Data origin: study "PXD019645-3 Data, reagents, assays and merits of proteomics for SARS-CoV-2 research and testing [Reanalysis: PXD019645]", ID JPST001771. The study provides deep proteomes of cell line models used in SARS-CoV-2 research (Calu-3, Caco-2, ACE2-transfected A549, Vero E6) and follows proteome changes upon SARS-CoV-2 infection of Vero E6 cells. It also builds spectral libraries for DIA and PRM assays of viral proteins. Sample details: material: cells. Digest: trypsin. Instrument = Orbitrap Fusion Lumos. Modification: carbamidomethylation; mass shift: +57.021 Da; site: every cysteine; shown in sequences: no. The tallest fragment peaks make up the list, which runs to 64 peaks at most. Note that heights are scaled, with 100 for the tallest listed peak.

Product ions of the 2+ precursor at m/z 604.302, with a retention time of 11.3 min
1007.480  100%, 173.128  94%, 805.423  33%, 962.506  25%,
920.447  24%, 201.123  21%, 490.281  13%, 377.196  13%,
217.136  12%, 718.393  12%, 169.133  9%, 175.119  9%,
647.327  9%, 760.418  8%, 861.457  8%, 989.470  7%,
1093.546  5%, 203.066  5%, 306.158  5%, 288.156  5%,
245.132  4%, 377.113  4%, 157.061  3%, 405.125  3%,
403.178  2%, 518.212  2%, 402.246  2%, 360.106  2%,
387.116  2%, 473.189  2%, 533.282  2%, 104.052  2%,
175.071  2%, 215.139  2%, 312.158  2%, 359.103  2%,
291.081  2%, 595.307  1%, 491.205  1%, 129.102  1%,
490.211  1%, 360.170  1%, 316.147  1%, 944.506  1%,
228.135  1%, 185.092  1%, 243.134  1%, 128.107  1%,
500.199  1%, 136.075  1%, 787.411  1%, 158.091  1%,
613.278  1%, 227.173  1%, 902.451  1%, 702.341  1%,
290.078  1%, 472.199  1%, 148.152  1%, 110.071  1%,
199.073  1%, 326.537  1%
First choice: SLSDSDLLAMR
Certainty: 99%
Monoisotopic mass: 1206.5914 Da
Explained intensity: 74%
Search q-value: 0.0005
Residues whose order the peaks leave open: S1-L2, D6-L7
Assigned peaks: {"imm(M)": 104.052, "y1-17": 158.091, "a2": 173.128, "int SD-28": 175.071, "y1": 175.119, "b2": 201.123, "int SD": 203.066, "int LL": 227.173, "b3": 288.156, "y2": 306.158, "int LSD": 316.147, "y3-17": 360.170, "y3": 377.196, "b4": 403.178, "int SDSD": 405.125, "b5-18": 472.199, "b5": 490.211, "y4": 490.281, "precursor-18(2+)": 595.307, "y6": 718.393, "y7-18": 787.411, "y7": 805.423, "b9": 902.451, "y8": 920.447, "y9-18": 989.470, "y9": 1007.480}